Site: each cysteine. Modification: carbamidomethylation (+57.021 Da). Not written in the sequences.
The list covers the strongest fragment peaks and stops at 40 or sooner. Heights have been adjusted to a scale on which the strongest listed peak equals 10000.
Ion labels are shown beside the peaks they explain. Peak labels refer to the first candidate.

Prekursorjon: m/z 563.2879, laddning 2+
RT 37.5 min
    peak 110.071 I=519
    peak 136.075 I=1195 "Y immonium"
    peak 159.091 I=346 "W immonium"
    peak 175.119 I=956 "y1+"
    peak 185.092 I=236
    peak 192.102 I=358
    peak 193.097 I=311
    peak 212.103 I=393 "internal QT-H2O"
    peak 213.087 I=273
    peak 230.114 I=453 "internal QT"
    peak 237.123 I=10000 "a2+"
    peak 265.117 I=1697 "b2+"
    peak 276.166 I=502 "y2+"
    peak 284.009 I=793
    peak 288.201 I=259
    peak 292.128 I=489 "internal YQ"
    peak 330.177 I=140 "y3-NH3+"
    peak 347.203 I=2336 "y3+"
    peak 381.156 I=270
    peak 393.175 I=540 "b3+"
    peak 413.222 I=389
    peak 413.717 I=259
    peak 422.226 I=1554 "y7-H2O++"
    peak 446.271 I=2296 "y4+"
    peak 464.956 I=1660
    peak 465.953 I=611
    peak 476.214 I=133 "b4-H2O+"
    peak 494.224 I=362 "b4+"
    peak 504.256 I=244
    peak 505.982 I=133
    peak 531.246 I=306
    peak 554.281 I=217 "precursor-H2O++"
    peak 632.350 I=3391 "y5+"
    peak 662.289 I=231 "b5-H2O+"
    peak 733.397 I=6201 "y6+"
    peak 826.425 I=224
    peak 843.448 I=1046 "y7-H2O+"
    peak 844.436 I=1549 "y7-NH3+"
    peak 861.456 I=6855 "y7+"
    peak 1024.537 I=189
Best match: TYQTWVATR [0.99]
Mods: none
Elemental formula: C51H76N14O15
Explained intensity: 86%
Cleavages seen: 7 of 8
Stretches of unproven order: T1-Y2

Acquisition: The sample analysed here came from Homo sapiens. The method of fragmentation was HCD.